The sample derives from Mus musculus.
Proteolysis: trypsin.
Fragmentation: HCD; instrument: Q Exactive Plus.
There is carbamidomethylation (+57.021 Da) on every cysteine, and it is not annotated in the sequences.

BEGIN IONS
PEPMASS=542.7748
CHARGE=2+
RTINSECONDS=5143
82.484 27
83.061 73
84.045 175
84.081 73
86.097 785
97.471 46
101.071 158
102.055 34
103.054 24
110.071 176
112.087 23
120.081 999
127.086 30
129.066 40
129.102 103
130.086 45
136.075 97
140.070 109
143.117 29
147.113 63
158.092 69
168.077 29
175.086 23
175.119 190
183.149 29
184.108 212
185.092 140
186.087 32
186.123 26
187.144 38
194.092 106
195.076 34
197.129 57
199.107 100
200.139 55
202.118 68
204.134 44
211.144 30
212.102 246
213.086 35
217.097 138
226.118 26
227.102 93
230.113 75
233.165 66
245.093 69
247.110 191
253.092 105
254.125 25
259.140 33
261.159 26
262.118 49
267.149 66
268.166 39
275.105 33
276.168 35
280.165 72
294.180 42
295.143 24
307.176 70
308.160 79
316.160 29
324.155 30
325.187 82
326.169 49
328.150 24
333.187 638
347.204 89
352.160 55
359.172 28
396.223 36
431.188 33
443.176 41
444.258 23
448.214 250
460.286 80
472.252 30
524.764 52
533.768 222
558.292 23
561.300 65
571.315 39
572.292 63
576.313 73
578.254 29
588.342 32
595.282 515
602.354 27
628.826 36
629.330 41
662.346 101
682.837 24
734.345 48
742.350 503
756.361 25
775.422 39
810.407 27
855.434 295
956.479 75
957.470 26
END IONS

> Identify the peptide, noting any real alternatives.
- QTLFFN[+0.9840]GTR [99%]

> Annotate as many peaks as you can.
imm Q-NH3	84.045
imm L/I	86.097
a1	101.071
imm R-NH3	112.087
imm F	120.081
y1-NH3	158.092
y1	175.119
a2	202.118
b2-H2O	212.102
b2-NH3	213.086
b2	230.113
internal-LF-CO	233.165
y2-NH3	259.140
internal-LF	261.159
internal-FF-CO	267.149
y2	276.168
internal-FF	295.143
y3-NH3	316.160
b3-H2O	325.187
b3-NH3	326.169
y3	333.187
y4-NH3	431.188
y4	448.214
b4-H2O	472.252
p-H2O++	533.768
y5-NH3	578.254
y5	595.282
b6-H2O	734.345
y6	742.350
y7	855.434
y8	956.479

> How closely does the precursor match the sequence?
The error is +0.1 ppm relative to the theoretical m/z of 542.7747.